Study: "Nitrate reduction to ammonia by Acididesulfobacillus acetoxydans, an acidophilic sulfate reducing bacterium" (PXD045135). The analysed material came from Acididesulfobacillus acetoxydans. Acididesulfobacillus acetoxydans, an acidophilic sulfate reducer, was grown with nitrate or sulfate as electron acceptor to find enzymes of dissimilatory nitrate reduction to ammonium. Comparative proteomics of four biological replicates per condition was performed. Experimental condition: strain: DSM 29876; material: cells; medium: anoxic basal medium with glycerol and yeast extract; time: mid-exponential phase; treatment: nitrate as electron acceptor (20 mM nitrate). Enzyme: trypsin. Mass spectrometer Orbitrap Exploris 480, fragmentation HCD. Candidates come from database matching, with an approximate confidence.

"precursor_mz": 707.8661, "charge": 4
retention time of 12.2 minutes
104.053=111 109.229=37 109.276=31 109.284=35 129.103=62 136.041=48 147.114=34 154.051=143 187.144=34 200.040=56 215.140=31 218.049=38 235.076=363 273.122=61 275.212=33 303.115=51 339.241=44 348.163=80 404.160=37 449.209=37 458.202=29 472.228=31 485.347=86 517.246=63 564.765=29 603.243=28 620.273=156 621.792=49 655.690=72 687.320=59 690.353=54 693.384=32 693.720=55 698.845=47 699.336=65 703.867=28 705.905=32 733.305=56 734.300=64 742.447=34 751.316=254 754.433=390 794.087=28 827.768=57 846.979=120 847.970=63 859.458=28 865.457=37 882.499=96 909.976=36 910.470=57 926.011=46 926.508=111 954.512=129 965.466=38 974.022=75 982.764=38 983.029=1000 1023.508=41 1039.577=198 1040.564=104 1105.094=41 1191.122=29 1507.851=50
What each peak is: M immonium = 104.053 | y1-H2O+ = 129.103 | y1+ = 147.114 | IT-CO internal = 187.144 | IT internal = 215.140 | b2+ = 235.076 | TGN internal = 273.122 | y2+ = 275.212 | GNM internal = 303.115 | PLK internal = 339.241 | b3+ = 348.163 | TGNM internal = 404.160 | b4+ = 449.209 | y4+ = 485.347 | b6-NH3+ = 603.243 | b6+ = 620.273 | y20+++ = 655.690 | b7-CH4SO+ = 687.320 | y21+++ = 693.384 | y21+++ isotope = 693.720 | y13++ = 705.905 | b7-H2O+ = 733.305 | y7+ = 742.447 | b7+ = 751.316 | y14++ = 754.433 | y24+++ = 794.087 | y25+++ = 827.768 | y16++ = 846.979 | y26+++ = 865.457 | y17++ = 882.499 | y18++ = 926.011 | y19++ = 954.512 | y20-H2O++ = 974.022 | y20++ = 983.029 | y21++ = 1039.577 | y22++ = 1105.094 | y14+ = 1507.851
Sequence: SM(+15.99)ITGNMIGGSAGQPPKKDEAAGEPLKK
P(correct): 0.99
Close rivals: -
Molecular formula: C119H202N34O41S2
Mass error: +5.1 ppm
Share of listed intensity explained: 75%
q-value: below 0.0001
Measured neutral mass: 2827.435 Da